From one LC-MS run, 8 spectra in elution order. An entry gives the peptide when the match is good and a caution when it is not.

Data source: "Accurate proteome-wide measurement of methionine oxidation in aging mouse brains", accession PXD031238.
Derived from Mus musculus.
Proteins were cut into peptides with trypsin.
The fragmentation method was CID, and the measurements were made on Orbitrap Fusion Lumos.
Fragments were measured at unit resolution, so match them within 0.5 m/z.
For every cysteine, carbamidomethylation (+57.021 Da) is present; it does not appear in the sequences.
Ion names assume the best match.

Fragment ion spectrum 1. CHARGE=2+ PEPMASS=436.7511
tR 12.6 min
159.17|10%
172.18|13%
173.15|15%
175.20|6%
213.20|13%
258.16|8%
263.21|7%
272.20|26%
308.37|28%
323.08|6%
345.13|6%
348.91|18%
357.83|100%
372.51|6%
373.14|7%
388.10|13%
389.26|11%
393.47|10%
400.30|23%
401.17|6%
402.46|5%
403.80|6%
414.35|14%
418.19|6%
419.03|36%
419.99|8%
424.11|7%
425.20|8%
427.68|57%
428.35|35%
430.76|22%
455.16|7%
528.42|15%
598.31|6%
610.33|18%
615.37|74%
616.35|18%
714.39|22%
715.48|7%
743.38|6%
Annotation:
175.20: y1
272.20: y2
400.30: y3
528.42: y4
615.37: y5
308.37: y5^2
714.39: y6
357.83: y6^2
393.47: y7^2
159.17: b2
258.16: b3
345.13: b4
598.31: y5-17
348.91: y6-18^2
455.16: b5-18
427.68: prec-18^2
401.17: y3 isotope
616.35: y5 isotope
715.48: y6 isotope
Sequence: SAVSQKPR
Conf.: 0.99
Molecular formula: C36H65N13O12; Share of listed intensity explained: 63%; Cleavages seen: 7 of 7; Source protein: Carboxy-terminal domain RNA polymerase II polypeptide A small phosphatase 1 (Ctdsp1, P58466)

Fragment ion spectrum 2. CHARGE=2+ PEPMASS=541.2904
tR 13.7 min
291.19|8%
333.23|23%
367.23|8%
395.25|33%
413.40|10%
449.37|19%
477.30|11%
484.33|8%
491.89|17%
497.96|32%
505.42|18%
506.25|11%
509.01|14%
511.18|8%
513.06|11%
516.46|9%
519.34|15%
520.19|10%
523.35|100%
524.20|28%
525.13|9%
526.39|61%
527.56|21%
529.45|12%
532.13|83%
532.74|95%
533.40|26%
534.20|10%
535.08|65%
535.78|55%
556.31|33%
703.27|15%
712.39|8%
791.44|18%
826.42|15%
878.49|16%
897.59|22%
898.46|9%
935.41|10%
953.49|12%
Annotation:
291.19: y3
556.31: y6
712.39: y7
826.42: y8
897.59: y9
449.37: y9^2
497.96: y10^2
526.39: b5
791.44: b8
878.49: b9
935.41: b10
532.74: prec-18^2
527.56: b5 isotope
898.46: y9 isotope
Sequence: SPANRPPASGK
Conf.: 0.99
Molecular formula: C45H76N16O15; Share of listed intensity explained: 37%; Cleavages seen: 8 of 10; Source protein: Proline rich 36 (Prr36, E9PV26)

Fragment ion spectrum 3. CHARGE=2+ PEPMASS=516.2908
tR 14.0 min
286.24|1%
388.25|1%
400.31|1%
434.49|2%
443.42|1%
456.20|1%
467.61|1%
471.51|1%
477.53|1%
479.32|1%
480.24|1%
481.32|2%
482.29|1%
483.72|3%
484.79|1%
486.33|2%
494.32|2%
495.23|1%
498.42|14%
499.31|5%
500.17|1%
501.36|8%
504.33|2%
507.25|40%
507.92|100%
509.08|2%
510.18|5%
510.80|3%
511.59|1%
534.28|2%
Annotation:
498.42: b4
481.32: b4-17
507.25: prec-18^2
499.31: b4 isotope
Sequence: QQQIHHIK
Conf.: 0.80
Next best: anything else, 0.20

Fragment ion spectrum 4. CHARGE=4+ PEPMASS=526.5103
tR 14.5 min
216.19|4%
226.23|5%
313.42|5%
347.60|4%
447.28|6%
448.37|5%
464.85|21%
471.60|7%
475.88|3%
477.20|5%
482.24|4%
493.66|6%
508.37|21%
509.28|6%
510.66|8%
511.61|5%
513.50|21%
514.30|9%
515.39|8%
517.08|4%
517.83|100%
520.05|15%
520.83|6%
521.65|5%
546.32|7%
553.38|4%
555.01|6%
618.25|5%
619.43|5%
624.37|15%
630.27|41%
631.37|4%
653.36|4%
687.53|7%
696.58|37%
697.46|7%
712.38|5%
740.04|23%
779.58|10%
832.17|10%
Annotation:
447.28: y4
546.32: y5
482.24: y9^2
696.58: y13^2
464.85: y13^3
740.04: y14^2
832.17: y16^2
630.27: y18^3
216.19: b2
712.38: b7
779.58: b15^2
Sequence: SKPQPSSPGHHDSSQVQATK
Conf.: 0.99
Molecular formula: C87H139N29O32; Share of listed intensity explained: 35%; Cleavages seen: 7 of 19; Source protein: Leucine zipper protein 2 (Luzp2, Q8BGY3)

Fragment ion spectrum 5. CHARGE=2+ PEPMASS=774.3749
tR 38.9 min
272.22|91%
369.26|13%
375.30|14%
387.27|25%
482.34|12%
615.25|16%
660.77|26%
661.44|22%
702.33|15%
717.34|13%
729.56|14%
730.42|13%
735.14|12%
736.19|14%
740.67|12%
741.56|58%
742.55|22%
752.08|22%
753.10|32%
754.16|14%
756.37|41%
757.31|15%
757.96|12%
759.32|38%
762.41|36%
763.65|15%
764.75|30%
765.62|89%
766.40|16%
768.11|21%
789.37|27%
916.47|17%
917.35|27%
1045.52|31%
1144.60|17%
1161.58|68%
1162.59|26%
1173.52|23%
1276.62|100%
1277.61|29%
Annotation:
272.22: y2
387.27: y3
615.25: y5
702.33: y6
789.37: y7
917.35: y8
1045.52: y9
1173.52: y10
660.77: y11^2
717.34: y12^2
375.30: b3
759.32: b6
1161.58: b10
1276.62: b11
369.26: y3-18
916.47: b8-17
1144.60: b10-17
765.62: prec-18^2
1162.59: b10 isotope
1277.61: b11 isotope
Sequence: NLFQQQSSEVDPR
Conf.: 0.99
Molecular formula: C65H102N20O24; Share of listed intensity explained: 62%; Cleavages seen: 10 of 12; Source protein: Prickle-like protein 1 (Prickle1, Q3U5C7)

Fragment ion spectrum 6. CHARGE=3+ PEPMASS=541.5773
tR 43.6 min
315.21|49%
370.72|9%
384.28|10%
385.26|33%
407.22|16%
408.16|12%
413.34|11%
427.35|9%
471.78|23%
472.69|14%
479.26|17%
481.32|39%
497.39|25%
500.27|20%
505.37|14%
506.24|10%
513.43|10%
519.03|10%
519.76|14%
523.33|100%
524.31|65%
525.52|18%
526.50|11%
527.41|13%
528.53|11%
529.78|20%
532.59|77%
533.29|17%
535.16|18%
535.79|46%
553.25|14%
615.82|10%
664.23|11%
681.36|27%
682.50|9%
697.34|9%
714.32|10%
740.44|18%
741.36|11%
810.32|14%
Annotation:
553.25: y4
681.36: y6
810.32: y7
714.32: b7
471.78: b9^2
500.27: b10^2
407.22: b8^2 or b4-18
682.50: y6 isotope
Sequence: YGGM[Oxidation]FAAVEGAYENK
Conf.: 0.90
Molecular formula: C72H103N17O24S; Share of listed intensity explained: 15%; Cleavages seen: 5 of 14; Source protein: Dihydropyrimidinase-related protein 1 (Crmp1, Q6P1J1)

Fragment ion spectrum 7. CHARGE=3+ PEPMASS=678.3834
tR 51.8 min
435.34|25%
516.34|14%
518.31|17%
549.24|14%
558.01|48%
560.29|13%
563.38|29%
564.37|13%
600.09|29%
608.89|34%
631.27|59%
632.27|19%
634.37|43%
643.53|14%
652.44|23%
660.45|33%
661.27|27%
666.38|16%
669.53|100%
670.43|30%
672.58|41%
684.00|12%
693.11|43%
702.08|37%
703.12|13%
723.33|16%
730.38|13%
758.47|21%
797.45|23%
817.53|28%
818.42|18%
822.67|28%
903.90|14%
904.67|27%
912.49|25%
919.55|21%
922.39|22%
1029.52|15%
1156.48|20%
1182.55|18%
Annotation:
518.31: y4
631.27: y5
730.38: y6
817.53: y7
558.01: y10^2
903.90: y17^2
549.24: b5
919.55: b9
652.44: b13^2
702.08: b14^2
758.47: b15^2
822.67: b16^2
912.49: y8-18
643.53: b13-18^2
693.11: b14-18^2 or y13^2
672.58: prec-18^3
632.27: y5 isotope
Sequence: LIGQHVGLTPSISVLQNEK
Conf.: 0.99
Molecular formula: C90H153N25O28; Share of listed intensity explained: 44%; Cleavages seen: 8 of 18; Source protein: Transient receptor potential cation channel subfamily M member 3 (Trpm3, J9SQF3)

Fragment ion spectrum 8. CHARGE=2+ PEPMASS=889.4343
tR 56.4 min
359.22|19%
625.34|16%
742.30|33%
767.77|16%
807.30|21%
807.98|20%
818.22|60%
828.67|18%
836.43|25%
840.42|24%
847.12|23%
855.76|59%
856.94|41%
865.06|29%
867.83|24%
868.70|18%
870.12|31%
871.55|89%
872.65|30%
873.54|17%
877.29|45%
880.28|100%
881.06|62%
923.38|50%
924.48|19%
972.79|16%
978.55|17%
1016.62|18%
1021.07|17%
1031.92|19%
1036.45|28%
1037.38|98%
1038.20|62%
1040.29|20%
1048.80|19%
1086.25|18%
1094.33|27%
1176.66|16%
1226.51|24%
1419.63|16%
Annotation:
359.22: y3
836.43: y7
923.38: y8
1036.45: y9
742.30: b7
1419.63: b13
625.34: b6-18
880.28: prec-18^2
Sequence: TGLEELVLSEM[Oxidation]NSPSR
Conf.: 0.90
Molecular formula: C73H124N20O29S; Share of listed intensity explained: 22%; Cleavages seen: 4 of 15; Source protein: GRIP1-associated protein 1 (Gripap1, Q8VD04)